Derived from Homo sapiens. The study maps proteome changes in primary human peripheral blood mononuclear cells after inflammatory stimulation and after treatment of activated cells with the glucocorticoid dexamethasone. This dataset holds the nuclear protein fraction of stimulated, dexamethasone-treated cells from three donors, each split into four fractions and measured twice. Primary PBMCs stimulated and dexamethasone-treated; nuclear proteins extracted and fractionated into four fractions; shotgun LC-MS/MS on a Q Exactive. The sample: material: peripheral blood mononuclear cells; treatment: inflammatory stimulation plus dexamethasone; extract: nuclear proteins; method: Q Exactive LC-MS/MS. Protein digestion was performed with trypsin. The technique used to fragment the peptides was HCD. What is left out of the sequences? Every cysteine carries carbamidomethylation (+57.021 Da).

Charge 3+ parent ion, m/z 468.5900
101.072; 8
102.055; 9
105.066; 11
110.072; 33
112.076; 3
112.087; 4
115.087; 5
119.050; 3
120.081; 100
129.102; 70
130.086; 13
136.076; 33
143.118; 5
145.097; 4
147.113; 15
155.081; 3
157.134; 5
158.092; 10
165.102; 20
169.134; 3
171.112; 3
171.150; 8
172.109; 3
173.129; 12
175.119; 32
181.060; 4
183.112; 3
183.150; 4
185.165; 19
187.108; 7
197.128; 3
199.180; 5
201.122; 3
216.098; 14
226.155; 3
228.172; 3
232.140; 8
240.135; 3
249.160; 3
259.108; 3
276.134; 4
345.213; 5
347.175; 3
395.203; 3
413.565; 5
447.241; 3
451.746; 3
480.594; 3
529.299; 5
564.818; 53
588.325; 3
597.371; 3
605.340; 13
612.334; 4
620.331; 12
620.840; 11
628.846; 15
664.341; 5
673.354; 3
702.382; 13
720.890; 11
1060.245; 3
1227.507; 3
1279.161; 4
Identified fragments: y(1) at 175.119, y(2) at 232.140, y(3) at 395.203, y(5) at 605.340, y(9)++ at 529.299, y(10)++ at 564.818, y(11)++ at 628.846, b(2) at 276.134, b(3) at 347.175, y(1)-NH3 at 158.092, y(11)-NH3++ at 620.331, b(2)-NH3 at 259.108, p++ at 702.382, imm. Q at 101.072, imm. R-NH3 at 112.087, imm. F at 120.081, imm. Y at 136.076
Match: FQAARQPPLYGR, 0.99
Mods: none | Bond coverage: 7 of 11 | Neutral mass: 1402.748 Da | Residues the ladder does not order: A4-P7, P8-L9